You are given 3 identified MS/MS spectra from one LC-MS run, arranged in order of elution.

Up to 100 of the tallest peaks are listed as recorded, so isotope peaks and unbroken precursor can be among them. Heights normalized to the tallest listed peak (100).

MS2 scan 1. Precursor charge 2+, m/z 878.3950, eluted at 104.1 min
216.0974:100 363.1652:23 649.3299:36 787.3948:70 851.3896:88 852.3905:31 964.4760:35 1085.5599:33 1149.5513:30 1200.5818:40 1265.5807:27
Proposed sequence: TNFEDANLSDVLM(ox)DR (confidence 90%)
Mods: oxidation on M13; Monoisotopic mass: 1754.7781 Da; Protein match: Uncharacterized protein (CHLRE_17g721700v5, A8J6G0); Species: Chlamydomonas reinhardtii; Stretches of unproven order: T1-N2, E4-D5, A6-N7, S9-D10, V11-R15
Interpreted peaks:
- 216.0974: b2
- 363.1652: b3
- 649.3299: y5
- 787.3948: y7-CH4SO
- 851.3896: y7
- 852.3905: y7 isotope
- 964.4760: y8
- 1085.5599: y10-CH4SO
- 1149.5513: y10
- 1200.5818: y11-CH4SO

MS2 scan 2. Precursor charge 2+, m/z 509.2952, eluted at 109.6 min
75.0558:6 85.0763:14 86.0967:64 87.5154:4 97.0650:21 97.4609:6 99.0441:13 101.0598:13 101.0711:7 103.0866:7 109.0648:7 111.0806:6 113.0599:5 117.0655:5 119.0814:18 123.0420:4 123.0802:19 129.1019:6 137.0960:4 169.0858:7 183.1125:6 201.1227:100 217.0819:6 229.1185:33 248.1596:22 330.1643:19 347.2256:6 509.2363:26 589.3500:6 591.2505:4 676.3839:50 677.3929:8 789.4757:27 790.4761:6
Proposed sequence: DLISELVTK (confidence 99%)
Mods: none; Monoisotopic mass: 1016.5754 Da; Protein match: Cytochrome P450 (CHLRE_01g007950v5, A0A2K3E587); Species: Chlamydomonas reinhardtii; Stretches of unproven order: D1-L2, E5-L6, T8-K9
Interpreted peaks:
- 86.0967: immonium L/I
- 129.1019: y1-H2O
- 201.1227: a2
- 217.0819: SE internal
- 229.1185: b2
- 248.1596: y2
- 330.1643: ISE internal
- 347.2256: y3
- 589.3500: y5
- 676.3839: y6
- 677.3929: y6 isotope
- 789.4757: y7
- 790.4761: y7 isotope

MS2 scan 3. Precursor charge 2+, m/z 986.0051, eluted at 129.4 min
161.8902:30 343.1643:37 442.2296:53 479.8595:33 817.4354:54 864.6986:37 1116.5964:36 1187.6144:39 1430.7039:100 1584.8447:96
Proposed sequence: GAVDVVGDAAEAVGDAAVSVAK (confidence 90%)
Mods: none; Monoisotopic mass: 1969.9956 Da; Protein match: Uncharacterized protein (CHLRE_14g632350v5, A0A2K3CYS9); Species: Chlamydomonas reinhardtii; Stretches of unproven order: G1-D4, G7-A9, E11-V13, G14-K22
Interpreted peaks:
- 343.1643: b4
- 442.2296: b5
- 817.4354: y9
- 1116.5964: y12
- 1187.6144: y13
- 1430.7039: y16

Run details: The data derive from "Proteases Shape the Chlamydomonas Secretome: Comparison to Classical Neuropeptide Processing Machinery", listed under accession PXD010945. Sample organism: Chlamydomonas reinhardtii. Soluble mating secretome separated by SDS-PAGE, gel slices in-gel digested with trypsin; nanoUPLC C18 reversed-phase, 3-35% acetonitrile gradient, Orbitrap Fusion DDA; Mascot search. Sample details: material: soluble secretome of mating gametes; extract: SDS-PAGE gel slice, tryptic digest. Protease: trypsin. Spectrometer: Orbitrap Fusion.